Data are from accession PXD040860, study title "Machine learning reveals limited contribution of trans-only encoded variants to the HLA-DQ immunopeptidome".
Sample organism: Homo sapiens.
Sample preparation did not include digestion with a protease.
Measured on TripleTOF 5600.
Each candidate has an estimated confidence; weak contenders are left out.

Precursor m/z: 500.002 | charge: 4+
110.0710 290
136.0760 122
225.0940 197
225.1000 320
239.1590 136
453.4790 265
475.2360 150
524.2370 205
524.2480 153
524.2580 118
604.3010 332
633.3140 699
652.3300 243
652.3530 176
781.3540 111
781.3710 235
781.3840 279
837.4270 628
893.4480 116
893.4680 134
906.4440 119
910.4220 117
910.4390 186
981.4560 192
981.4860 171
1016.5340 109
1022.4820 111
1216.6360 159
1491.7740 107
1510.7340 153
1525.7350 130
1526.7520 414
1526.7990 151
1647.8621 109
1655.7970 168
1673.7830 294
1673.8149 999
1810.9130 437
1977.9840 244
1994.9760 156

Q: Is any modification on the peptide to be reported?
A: Nope.

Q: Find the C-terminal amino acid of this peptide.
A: It is tyrosine (Y).

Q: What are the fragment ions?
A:
mz,ion
110.0710,H immonium
136.0760,Y immonium
225.1000,internal SH
453.4790,y14⁴⁺
475.2360,y15⁴⁺
524.2480,y4
604.3010,y14³⁺
633.3140,y15³⁺
652.3300,y5
781.3840,y6
837.4270,y13²⁺
910.4220,y7
981.4560,y8
1016.5340,b8
1216.6360,b10
1526.7520,y12
1655.7970,y13-H2O
1673.8149,y13
1810.9130,y14

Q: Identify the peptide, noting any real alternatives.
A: VSHFFRELAEEKREGY
Est. probability: 99%